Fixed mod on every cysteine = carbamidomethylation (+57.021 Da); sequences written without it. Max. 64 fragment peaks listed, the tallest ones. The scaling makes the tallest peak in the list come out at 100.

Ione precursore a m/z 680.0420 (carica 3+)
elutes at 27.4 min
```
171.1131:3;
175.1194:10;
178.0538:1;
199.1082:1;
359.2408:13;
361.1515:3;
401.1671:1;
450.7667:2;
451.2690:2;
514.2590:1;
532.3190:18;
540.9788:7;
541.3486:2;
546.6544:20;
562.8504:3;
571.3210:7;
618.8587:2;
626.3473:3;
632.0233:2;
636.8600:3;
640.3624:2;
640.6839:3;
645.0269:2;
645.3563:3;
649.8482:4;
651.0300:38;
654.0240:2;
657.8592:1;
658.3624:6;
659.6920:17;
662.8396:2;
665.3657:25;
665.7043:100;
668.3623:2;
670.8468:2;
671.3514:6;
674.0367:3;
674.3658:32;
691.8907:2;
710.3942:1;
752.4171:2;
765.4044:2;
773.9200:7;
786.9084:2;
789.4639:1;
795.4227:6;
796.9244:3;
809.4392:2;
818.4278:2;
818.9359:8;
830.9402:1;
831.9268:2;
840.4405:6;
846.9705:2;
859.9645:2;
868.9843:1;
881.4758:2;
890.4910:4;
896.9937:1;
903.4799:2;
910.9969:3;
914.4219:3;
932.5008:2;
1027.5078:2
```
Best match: TPSDVREEIIK[+43.0058]RPDIAR [very likely, 85%]
Molecular formula: C86H148N28O29 | Calculated monoisotopic mass: 2037.0967 Da | Mass error: +3.7 ppm | Bonds covered: 8 of 16 | Source protein: Uncharacterized protein (NITINOP_2019, A0A0S4KT89) | Protein positions: 101-117 | Taxon: Candidatus Nitrospira | Measured neutral mass: 2037.104 Da
Fragment ions:
* 171.1131 = a2
* 175.1194 = y1
* 199.1082 = b2
* 359.2408 = y3
* 401.1671 = b4
* 514.2590 = b9++
* 562.8504 = y9++
* 571.3210 = y5
* 618.8587 = y10-NH3++
* 674.0367 = prec-H2O+++
* 674.3658 = prec-NH3+++
* 691.8907 = y11++
* 710.3942 = y6-NH3
* 773.9200 = b13-H2O++
* 831.9268 = b14-NH3++
* 840.4405 = b14++
* 914.4219 = b8
* 932.5008 = b16++
* 1027.5078 = b9

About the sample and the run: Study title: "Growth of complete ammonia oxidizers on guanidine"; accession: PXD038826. Derived from Candidatus Nitrospira inopinata. Enzymatic digestion was performed using trypsin. Precursors were fragmented using HCD; instrument: Q Exactive HF.